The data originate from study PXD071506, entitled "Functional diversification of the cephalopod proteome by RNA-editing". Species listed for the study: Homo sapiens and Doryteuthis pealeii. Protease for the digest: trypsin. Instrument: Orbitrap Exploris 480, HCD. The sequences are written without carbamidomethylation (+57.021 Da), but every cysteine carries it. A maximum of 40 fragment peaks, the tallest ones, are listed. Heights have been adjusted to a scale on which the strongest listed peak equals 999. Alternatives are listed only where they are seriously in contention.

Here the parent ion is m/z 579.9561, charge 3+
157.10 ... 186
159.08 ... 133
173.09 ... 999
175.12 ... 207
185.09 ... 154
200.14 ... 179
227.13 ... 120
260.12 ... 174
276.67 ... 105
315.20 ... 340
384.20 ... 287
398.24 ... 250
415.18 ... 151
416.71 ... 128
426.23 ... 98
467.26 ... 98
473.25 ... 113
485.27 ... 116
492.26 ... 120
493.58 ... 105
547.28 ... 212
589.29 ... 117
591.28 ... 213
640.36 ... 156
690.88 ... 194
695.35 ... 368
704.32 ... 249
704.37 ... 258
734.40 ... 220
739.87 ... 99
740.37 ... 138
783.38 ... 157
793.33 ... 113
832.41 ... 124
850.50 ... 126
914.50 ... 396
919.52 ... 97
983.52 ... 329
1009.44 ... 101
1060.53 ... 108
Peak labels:
315.20 → y3
591.28 → y5
704.37 → y6
914.50 → y8
739.87 → y13 2+
493.58 → y13 3+
783.38 → y14 2+
173.09 → b2
260.12 → b3
200.14 → y2-H2O
426.23 → y4-H2O
640.36 → y6-CH4SO
850.50 → y8-CH4SO
983.52 → y9-H3PO4
492.26 → y9-H3PO4 2+
690.88 → y13-H3PO4 2+
734.40 → y14-H3PO4 2+
157.10 → internal-SP-CO
159.08 → internal-AS
185.09 → internal-SP
398.24 → internal-PTAK
740.37 → y13 2+ isotope
Shortlist:
1) TASPTAKS[Phospho]PIIM[Oxidation]EPAK	probable
Mass error: +2.6 ppm; Share of listed intensity explained: 64%; Cleavages seen: 6 of 15; Stretches of unproven order: T1-A2, P4-S8, P9-I10, M12-E13, P14-K16